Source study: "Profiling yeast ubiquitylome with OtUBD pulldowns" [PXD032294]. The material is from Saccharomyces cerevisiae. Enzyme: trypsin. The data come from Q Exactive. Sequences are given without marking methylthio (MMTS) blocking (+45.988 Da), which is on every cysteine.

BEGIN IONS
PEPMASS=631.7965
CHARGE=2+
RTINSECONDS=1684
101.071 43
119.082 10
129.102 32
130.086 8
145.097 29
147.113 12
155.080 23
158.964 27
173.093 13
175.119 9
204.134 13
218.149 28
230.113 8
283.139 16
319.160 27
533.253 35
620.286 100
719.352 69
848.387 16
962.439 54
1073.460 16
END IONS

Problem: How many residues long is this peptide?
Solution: 12 residues in total.

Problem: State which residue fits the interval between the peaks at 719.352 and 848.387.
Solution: The peaks are 129.035 apart, matching glutamate (E) with residue mass 129.043.

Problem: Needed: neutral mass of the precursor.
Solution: Computed: 1261.578 Da. Method: (m/z − 1.00728) × 2.

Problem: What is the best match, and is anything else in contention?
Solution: ATQNEVSGEEAK - confident, 99%

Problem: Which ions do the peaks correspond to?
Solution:
- y1+, 147.11
- y2+, 218.15
- y5+, 533.25
- y6+, 620.29
- y7+, 719.35
- y8+, 848.39
- y9+, 962.44
- b2+, 173.09
- y1-H2O+, 129.10
- y1-NH3+, 130.09
- y10-NH3+, 1073.46
- b2-H2O+, 155.08
- b3-H2O+, 283.14
- a2+, 145.10
- internal TQ, 230.11
- Imm-Q, 101.07

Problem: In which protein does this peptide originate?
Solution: NADP-specific glutamate dehydrogenase 1 (GDH1, P07262), residues 314 to 325.

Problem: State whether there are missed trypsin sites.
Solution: None.

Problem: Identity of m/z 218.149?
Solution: Peak m/z 218.149 -> y2+: the last 2 residues (AK), charge 1+.